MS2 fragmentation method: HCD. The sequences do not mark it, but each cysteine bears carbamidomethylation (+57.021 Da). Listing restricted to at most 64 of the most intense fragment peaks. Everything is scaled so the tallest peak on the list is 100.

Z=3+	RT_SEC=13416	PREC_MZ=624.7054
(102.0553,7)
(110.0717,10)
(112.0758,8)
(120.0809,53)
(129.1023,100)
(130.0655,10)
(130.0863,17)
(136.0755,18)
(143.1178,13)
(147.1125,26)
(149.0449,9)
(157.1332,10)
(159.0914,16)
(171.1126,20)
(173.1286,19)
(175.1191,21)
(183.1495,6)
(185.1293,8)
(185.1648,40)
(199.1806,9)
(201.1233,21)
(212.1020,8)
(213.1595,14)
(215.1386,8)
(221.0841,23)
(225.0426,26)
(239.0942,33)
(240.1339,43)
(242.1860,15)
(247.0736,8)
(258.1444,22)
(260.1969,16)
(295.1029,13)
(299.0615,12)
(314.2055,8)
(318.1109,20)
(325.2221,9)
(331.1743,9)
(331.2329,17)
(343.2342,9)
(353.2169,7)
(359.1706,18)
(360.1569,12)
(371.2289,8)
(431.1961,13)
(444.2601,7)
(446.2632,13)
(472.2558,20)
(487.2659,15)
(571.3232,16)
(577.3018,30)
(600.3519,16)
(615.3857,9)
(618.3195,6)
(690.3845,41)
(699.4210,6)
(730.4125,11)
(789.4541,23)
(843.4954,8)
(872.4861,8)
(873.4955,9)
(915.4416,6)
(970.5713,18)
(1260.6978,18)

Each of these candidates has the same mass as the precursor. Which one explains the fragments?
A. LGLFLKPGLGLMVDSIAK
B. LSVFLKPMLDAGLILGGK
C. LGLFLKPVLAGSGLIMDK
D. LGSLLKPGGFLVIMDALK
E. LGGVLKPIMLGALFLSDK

D.

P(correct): 0.99
Labelled peaks:
- 120.08: Imm-F
- 129.10: y1-18
- 130.09: y1-17
- 143.12: a2
- 147.11: y1
- 171.11: b2
- 212.10: internal-PGG
- 240.13: b3-18
- 242.19: y2-18
- 258.14: b3
- 260.20: y2
- 314.21: y3-17
- 318.11: internal-MDA
- 331.23: y3
- 343.23: a4
- 353.22: b4-18
- 359.17: internal-PGGF
- 360.16: internal-IMD
- 371.23: b4
- 431.20: internal-IMDA
- 446.26: y4
- 472.26: internal-PGGFL
- 571.32: internal-PGGFLV
- 577.30: y5
- 690.38: y6
- 789.45: y7
- 970.57: b10
- 1260.70: y12